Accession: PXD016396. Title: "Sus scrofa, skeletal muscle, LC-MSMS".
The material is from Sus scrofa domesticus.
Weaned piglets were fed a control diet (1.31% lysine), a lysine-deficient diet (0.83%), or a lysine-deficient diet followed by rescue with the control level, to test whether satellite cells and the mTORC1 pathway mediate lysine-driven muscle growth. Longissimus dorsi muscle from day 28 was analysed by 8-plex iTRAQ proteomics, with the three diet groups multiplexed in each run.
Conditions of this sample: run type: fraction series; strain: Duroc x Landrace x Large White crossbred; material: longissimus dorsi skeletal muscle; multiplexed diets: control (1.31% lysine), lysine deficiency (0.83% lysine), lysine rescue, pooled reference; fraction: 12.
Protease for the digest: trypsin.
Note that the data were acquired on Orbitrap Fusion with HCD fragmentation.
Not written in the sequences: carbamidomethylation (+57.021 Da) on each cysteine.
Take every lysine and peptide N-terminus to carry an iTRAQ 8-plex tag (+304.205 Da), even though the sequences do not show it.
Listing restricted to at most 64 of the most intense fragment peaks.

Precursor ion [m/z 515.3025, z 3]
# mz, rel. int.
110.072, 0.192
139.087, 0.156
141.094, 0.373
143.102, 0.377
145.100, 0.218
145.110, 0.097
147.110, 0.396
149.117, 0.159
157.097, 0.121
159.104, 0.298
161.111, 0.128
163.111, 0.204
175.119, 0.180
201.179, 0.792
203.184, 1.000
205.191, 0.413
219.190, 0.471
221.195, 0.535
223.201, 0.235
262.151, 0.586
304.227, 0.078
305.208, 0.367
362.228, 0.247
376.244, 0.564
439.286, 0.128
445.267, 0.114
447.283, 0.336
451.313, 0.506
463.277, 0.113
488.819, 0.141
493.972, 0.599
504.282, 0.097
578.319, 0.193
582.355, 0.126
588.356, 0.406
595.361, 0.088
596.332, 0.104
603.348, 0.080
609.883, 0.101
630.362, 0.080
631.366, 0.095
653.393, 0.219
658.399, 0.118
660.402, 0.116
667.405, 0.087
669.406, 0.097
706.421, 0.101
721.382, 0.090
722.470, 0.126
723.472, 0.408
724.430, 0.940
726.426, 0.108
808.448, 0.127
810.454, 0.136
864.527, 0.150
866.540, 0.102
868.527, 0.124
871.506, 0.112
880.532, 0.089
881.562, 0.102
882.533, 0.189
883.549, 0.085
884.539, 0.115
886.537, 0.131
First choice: GM(+15.99)KVIESR (confidence 90%)
Mods: oxidation on M2; Chemical formula: C52[13C]14H118N18[15N]2O19S; Calculated mass: 1542.9013 Da; Error: -10.1 ppm; Share of listed intensity explained: 6%; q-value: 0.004; Residues whose order the peaks leave open: G1-K3, I5-E6
Annotated peaks: 175.119: y1, 262.151: y2, 504.282: y4, 603.348: y5